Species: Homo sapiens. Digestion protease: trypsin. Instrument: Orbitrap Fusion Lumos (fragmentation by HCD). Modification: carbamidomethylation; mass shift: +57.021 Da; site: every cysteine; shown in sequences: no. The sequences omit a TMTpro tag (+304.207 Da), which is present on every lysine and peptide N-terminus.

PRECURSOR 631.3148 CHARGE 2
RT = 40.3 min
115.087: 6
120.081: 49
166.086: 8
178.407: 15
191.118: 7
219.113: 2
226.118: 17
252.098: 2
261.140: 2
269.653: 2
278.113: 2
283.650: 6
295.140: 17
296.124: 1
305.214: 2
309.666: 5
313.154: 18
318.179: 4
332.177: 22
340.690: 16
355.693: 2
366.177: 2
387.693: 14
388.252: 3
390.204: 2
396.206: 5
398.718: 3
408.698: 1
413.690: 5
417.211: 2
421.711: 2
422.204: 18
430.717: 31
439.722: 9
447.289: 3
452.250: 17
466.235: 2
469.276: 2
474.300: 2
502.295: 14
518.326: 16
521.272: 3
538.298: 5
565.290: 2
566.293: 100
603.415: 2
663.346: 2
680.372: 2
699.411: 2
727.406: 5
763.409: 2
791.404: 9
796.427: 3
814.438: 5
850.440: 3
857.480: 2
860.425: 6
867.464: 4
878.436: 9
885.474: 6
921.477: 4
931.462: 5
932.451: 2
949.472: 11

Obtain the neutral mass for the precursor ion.
That works out to 1260.615 Da: (m/z − 1.00728) × 2.

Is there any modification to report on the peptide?
Yes, this peptide has oxidation on M1.

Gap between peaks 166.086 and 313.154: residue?
A difference of 147.068 is observed; it matches phenylalanine (F), residue mass 147.068.

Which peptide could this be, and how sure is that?
M[Oxidation]NPQSAFF - high

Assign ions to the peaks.
b2 566.29, Imm-F 120.08, y2 313.15, int(PQ) 226.12, b1 452.25, b2-64 502.30, b6 949.47, b4 791.40, b5 878.44, y1 166.09, int(AF-28) 191.12, b5-18 860.43, b6-64 885.47, b6-18 931.46, a2 538.30, b4-64 727.41, b5-64 814.44, a6 921.48, a5 850.44, a4 763.41, intact tag 305.21, b6-17 932.45, int(AF) 219.11, b3 663.35